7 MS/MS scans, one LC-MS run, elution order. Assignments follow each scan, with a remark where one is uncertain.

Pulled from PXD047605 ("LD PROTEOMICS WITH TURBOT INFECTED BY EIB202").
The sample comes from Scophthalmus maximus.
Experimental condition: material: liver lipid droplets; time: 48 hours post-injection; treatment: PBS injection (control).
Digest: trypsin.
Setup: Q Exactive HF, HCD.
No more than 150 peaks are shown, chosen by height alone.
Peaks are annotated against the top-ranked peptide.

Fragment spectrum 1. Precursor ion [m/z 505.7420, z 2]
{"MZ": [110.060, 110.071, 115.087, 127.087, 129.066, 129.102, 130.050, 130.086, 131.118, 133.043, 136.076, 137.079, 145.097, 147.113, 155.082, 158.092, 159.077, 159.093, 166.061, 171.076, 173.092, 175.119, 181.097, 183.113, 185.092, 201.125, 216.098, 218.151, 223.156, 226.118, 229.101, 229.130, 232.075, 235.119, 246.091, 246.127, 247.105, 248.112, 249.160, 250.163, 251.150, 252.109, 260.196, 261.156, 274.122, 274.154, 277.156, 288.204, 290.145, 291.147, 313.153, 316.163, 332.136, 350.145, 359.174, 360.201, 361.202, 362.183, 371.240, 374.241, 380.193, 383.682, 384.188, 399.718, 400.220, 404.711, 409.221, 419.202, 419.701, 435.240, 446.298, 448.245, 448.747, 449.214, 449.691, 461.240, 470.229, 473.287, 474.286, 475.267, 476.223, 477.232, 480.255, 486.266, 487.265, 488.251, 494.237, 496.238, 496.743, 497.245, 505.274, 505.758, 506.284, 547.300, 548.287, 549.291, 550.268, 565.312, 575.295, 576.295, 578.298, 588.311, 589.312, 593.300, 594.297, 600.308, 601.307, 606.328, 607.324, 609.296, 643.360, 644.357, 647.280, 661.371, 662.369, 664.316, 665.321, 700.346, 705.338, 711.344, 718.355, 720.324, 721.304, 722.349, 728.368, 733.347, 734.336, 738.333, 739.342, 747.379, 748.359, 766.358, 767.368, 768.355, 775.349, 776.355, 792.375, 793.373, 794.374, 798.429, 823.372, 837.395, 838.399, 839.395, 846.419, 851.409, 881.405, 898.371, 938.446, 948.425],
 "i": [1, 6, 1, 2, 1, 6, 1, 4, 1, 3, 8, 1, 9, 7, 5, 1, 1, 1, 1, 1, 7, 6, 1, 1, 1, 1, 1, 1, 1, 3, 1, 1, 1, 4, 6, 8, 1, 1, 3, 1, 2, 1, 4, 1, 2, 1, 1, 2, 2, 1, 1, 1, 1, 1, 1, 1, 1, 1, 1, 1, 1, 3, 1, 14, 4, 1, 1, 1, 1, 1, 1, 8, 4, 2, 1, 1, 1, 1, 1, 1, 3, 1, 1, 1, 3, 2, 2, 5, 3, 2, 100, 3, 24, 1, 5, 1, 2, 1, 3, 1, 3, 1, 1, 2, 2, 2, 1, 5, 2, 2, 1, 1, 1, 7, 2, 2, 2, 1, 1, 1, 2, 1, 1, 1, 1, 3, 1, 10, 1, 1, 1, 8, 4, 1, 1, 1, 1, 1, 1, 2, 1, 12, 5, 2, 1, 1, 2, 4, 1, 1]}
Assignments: 147.113 is y1, 260.196 is y2, 446.298 is y4, 606.328 is y5, 766.358 is y6, 383.682 is y6++, 837.395 is y7, 419.202 is y7++, 938.446 is y8, 173.092 is b2, 129.102 is y1-H2O, 130.086 is y1-NH3, 588.311 is y5-H2O, 155.082 is b2-H2O, 226.118 is b3-H2O, 145.097 is a2, 496.238 is prec-H2O++, 133.043 is immonium C(cam), 384.188 is y6++ M+1, 419.701 is y7++ M+1, 496.743 is prec-H2O++ M+1, 497.245 is prec-H2O++ M+2, 589.312 is y5-H2O M+1, 767.368 is y6 M+1, 838.399 is y7 M+1, 839.395 is y7 M+2
Rank 1: ATAC[Carbamidomethyl]C[Carbamidomethyl]SVIK as its M+1 isotope - fairly confident, 90%

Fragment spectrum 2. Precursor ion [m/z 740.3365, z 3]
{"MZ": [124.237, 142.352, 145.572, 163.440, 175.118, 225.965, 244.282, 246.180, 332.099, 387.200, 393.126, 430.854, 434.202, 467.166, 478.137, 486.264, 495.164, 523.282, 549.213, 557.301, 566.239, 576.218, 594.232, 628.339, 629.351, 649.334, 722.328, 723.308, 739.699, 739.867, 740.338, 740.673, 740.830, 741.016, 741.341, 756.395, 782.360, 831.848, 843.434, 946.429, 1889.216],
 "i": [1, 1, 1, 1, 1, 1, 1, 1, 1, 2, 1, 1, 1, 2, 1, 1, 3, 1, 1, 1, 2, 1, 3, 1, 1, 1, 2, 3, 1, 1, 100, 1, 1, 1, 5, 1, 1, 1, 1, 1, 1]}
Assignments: 175.118 is y1, 387.200 is y3, 486.264 is y4, 557.301 is y5, 628.339 is y6, 756.395 is y7, 843.434 is y8, 946.429 is b10, 831.848 is b17++
Rank 1: APAHPQDSAAEDGESQAAVPDR - fairly confident, 90%
Precursor error: -0.4 ppm
Peptide ends: one end was not made by the enzyme

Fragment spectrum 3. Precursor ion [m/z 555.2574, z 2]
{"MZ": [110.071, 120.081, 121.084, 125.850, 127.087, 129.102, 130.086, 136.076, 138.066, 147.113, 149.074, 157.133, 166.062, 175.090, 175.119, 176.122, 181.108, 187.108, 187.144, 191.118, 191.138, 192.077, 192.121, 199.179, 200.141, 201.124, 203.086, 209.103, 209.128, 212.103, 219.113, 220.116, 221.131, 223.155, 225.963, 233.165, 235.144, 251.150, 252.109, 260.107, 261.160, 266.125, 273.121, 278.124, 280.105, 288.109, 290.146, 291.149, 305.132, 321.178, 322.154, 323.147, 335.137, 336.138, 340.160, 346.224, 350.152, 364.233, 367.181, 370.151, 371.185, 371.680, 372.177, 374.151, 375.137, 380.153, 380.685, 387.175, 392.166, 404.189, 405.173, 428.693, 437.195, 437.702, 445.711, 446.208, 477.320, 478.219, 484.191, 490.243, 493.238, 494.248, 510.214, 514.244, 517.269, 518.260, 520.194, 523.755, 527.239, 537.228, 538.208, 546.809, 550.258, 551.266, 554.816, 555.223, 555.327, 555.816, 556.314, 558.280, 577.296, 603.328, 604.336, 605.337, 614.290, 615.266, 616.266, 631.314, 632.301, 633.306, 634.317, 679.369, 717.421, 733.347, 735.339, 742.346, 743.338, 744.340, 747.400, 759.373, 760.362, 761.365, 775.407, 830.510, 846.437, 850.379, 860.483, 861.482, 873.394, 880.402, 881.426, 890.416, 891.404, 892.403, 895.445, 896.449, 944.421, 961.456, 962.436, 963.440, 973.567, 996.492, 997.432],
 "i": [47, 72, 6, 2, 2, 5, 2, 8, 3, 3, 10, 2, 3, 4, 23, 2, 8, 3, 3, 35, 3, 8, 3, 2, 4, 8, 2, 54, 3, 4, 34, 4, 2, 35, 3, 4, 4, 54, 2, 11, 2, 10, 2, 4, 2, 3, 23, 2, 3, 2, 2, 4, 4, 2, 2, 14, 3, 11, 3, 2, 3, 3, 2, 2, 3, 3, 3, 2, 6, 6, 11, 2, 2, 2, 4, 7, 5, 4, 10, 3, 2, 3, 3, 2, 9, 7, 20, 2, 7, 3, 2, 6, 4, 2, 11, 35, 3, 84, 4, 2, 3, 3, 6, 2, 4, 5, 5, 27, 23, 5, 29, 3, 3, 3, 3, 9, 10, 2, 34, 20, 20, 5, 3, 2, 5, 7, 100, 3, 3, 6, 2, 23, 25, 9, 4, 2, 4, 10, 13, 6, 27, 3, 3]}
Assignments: 175.119 is y1, 290.146 is y2, 405.173 is y3, 518.260 is y4, 632.301 is y5, 760.362 is y6, 380.685 is y6++, 891.404 is y7, 446.208 is y7++, 962.436 is y8, 219.113 is b2, 350.152 is b3, 478.219 is b4, 273.121 is y2-NH3, 614.290 is y5-H2O, 615.266 is y5-NH3, 742.346 is y6-H2O, 743.338 is y6-NH3, 371.680 is y6-H2O++, 873.394 is y7-H2O, 437.195 is y7-H2O++, 944.421 is y8-H2O, 191.118 is a2, 322.154 is a3, 374.151 is internal MQN, 120.081 is immonium F, 121.084 is immonium F M+1, 176.122 is y1 M+1, 192.121 is a2 M+1, 220.116 is b2 M+1, 291.149 is y2 M+1, 633.306 is y5 M+1, 744.340 is y6-NH3 M+1, 761.365 is y6 M+1, 892.403 is y7 M+1, 963.440 is y8 M+1
Rank 1: FAMQNLN[Deamidated]DR - leaning, 75% or FAMQN[Deamidated]LNDR - doubtful, 20%
Localization is not certain.

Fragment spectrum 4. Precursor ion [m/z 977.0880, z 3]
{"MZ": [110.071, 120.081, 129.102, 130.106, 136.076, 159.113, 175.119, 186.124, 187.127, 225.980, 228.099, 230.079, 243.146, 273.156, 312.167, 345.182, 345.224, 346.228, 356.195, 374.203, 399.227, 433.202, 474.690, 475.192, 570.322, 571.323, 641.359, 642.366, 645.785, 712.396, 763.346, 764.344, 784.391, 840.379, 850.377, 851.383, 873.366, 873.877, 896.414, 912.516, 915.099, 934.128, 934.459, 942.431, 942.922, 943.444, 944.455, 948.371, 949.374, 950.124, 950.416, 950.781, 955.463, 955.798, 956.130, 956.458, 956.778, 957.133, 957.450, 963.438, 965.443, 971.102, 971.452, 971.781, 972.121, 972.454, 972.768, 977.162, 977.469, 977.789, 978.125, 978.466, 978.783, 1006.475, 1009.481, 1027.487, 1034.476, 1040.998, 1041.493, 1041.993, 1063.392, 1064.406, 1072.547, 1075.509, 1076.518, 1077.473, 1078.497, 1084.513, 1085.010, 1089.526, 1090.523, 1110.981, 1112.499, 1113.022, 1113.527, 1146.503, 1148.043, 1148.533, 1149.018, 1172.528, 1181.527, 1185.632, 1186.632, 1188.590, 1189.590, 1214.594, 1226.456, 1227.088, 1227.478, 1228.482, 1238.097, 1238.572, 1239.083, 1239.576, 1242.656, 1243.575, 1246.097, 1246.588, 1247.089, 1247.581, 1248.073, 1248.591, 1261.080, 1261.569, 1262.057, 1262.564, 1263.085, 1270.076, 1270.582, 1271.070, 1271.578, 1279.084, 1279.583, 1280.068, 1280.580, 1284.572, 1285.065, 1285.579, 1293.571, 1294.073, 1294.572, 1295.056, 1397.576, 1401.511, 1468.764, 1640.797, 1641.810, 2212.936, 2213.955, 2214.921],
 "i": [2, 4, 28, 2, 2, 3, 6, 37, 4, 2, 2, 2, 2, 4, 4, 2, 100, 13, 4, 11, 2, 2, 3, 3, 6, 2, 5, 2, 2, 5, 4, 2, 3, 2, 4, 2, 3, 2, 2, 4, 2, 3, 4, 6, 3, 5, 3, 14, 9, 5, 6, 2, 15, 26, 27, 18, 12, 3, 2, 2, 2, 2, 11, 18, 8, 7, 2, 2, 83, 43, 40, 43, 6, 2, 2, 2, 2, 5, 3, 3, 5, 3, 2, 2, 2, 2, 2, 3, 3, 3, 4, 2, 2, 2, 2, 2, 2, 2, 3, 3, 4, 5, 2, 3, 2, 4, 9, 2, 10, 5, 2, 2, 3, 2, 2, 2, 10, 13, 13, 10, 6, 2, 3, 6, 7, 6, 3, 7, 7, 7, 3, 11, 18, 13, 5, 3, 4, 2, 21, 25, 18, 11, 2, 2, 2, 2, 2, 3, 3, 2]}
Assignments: 433.202 is y4, 948.371 is y8, 474.690 is y8++, 1063.392 is y9, 1226.456 is y10, 784.391 is b8, 1089.526 is b11, 1188.590 is b12, 129.102 is y1-H2O, 186.124 is y2-H2O, 159.113 is a2, 120.081 is immonium F, 136.076 is immonium Y, 130.106 is y1-H2O M+1, 187.127 is y2-H2O M+1, 475.192 is y8++ M+1, 949.374 is y8 M+1, 1090.523 is b11 M+1, 1189.590 is b12 M+1
Rank 1: SVGGKPEESAFVDNDGIYDPEC[Carbamidomethyl]ENDGK as its M+1 isotope - fairly confident, 85%

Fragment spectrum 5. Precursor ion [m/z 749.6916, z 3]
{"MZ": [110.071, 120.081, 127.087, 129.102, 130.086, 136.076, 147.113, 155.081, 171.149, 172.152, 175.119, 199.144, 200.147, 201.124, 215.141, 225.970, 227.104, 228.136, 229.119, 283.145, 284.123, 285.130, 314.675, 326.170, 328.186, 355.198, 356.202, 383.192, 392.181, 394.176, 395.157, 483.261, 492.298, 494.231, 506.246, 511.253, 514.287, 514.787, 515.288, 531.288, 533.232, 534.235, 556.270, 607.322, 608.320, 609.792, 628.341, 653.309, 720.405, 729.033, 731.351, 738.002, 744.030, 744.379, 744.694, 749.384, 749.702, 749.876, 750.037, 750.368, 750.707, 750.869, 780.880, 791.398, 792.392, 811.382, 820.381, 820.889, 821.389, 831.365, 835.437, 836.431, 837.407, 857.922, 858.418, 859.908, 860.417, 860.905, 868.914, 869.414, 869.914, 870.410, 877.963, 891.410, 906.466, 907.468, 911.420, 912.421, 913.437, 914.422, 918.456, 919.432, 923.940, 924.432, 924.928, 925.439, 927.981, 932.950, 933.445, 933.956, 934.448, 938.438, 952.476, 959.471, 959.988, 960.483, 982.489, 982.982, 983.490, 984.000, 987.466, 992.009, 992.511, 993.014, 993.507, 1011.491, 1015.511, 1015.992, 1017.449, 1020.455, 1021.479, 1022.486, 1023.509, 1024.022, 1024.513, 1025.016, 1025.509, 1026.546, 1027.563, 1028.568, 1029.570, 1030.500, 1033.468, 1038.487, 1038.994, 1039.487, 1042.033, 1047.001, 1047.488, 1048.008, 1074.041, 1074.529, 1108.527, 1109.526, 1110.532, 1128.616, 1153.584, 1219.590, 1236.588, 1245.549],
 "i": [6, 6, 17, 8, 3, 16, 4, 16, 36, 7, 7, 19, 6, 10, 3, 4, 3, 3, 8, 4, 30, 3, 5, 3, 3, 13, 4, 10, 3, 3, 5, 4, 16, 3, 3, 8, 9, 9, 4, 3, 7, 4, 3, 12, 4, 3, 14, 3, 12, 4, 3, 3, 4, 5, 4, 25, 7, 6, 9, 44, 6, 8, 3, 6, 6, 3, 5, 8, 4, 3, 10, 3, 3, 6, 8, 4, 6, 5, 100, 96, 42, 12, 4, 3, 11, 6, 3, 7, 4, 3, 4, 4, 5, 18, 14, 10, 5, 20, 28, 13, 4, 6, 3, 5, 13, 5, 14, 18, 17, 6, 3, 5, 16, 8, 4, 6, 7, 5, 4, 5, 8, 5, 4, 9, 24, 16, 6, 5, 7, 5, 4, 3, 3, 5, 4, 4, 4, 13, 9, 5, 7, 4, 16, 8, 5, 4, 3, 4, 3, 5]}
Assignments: -
Rank 1: no confident match

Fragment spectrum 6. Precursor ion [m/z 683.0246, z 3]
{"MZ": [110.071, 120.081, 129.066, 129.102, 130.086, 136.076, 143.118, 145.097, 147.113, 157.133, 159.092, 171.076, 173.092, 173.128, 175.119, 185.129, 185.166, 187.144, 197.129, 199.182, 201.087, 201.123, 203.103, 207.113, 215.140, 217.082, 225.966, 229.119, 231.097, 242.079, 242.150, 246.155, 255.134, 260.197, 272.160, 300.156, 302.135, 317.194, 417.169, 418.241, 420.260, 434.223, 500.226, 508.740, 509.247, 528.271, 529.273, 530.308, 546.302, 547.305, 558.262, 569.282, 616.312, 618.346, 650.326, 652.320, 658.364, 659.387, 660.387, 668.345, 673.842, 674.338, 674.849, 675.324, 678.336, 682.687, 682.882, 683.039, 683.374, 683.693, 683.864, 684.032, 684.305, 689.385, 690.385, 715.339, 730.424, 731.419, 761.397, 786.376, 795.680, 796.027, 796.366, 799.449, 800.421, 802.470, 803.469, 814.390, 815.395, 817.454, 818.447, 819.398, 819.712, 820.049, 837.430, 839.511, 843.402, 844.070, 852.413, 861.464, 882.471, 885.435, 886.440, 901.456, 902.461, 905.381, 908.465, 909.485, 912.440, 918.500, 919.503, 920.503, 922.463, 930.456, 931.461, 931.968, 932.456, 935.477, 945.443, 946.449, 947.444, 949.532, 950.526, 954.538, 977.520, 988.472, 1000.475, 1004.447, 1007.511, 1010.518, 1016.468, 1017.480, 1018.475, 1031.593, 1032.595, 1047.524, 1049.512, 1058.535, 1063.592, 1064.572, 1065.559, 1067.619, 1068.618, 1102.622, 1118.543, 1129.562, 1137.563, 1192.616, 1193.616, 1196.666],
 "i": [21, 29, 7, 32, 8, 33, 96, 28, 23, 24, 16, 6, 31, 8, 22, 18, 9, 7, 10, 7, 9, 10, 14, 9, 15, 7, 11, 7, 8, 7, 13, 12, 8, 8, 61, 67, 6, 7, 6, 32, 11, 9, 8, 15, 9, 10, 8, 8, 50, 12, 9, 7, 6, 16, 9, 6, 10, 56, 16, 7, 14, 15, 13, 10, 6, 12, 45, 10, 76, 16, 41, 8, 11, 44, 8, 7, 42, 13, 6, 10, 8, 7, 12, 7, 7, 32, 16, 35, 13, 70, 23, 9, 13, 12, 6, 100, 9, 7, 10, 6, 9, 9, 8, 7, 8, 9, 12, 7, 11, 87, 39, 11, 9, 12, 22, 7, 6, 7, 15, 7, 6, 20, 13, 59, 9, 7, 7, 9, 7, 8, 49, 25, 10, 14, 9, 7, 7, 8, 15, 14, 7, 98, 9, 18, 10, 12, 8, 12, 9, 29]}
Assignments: 175.119 is y1, 246.155 is y2, 317.194 is y3, 418.241 is y4, 546.302 is y5, 659.387 is y6, 730.424 is y7, 817.454 is y8, 918.500 is y9, 1031.593 is y10, 1102.622 is y11, 229.119 is b2, 715.339 is b6, 814.390 is b7, 945.443 is b8, 1016.468 is b9, 508.740 is b9++, 1129.562 is b10, 901.456 is b17++, 799.449 is y8-H2O, 800.421 is y8-NH3, 658.364 is y13-NH3++, 500.226 is b9-NH3++, 650.326 is b12-H2O++, 201.123 is a2, 988.472 is a9, 272.160 is internal SAL, 547.305 is y5 M+1, 660.387 is y6 M+1, 815.395 is b7 M+1, 919.503 is y9 M+1, 920.503 is y9 M+2, 946.449 is b8 M+1, 947.444 is b8 M+2, 1032.595 is y10 M+1
Rank 1: IN[Deamidated]KEDNVMAITSALQTAAR - tentative, 55% or INKEDN[Deamidated]VMAITSALQTAAR - tentative, 45%
Localization is not certain.

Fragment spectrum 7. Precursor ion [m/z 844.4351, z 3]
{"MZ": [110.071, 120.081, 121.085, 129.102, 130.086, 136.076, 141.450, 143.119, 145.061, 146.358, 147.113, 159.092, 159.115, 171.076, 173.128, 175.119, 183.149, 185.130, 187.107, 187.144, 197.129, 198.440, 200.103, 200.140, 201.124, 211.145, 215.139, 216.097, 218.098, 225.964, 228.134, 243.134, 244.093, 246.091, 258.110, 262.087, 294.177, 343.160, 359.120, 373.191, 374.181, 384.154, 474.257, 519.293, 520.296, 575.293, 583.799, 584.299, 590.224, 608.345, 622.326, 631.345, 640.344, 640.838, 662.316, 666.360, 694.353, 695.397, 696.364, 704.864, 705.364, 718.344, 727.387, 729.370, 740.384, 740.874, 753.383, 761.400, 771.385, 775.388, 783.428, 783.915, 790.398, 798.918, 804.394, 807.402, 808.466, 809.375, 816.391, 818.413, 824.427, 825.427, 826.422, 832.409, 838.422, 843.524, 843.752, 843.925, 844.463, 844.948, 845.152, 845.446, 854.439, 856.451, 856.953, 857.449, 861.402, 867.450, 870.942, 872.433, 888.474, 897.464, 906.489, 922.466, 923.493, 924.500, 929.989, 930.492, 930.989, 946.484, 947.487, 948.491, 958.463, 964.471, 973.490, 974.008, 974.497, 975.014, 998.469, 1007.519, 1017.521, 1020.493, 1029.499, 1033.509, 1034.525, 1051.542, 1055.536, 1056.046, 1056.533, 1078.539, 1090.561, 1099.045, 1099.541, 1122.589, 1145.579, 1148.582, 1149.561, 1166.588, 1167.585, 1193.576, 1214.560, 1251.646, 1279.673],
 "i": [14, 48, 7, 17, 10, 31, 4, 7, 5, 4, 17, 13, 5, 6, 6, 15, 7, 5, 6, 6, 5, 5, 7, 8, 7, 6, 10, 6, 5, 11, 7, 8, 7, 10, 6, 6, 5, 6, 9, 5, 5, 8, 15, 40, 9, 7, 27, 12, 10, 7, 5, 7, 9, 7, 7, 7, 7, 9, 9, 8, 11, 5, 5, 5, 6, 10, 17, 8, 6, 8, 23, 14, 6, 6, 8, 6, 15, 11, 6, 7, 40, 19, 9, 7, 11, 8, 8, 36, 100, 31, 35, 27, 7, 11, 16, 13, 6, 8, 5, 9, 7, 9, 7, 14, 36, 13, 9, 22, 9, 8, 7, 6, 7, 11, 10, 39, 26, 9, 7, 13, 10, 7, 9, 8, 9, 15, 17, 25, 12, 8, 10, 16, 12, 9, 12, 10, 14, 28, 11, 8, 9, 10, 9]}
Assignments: 147.113 is y1, 519.293 is y4, 666.360 is y5, 753.383 is y6, 824.427 is y7, 1051.542 is y9, 1122.589 is y10, 1251.646 is y11, 1148.582 is y20++, 695.397 is b6, 808.466 is b7, 923.493 is b8, 1166.588 is b10, 583.799 is b10++, 1279.673 is b11, 640.344 is b11++, 704.864 is b12++, 740.384 is b13++, 804.394 is b14++, 129.102 is y1-H2O, 130.086 is y1-NH3, 807.402 is y7-NH3, 906.489 is y8-NH3, 1034.525 is y9-NH3, 1149.561 is b10-NH3, 575.293 is b10-NH3++, 631.345 is b11-H2O++, 838.422 is prec-NH3+++, 343.160 is internal IDN, 359.120 is internal DNE, 110.071 is immonium H, 120.081 is immonium F, 121.085 is immonium F M+1, 520.296 is y4 M+1, 584.299 is b10++ M+1, 705.364 is b12++ M+1, 825.427 is y7 M+1, 924.500 is b8 M+1, 1167.585 is b10 M+1
Rank 1: HPLSLFIDNELEAQVASFPFQK as its M+1 isotope - confident, 99%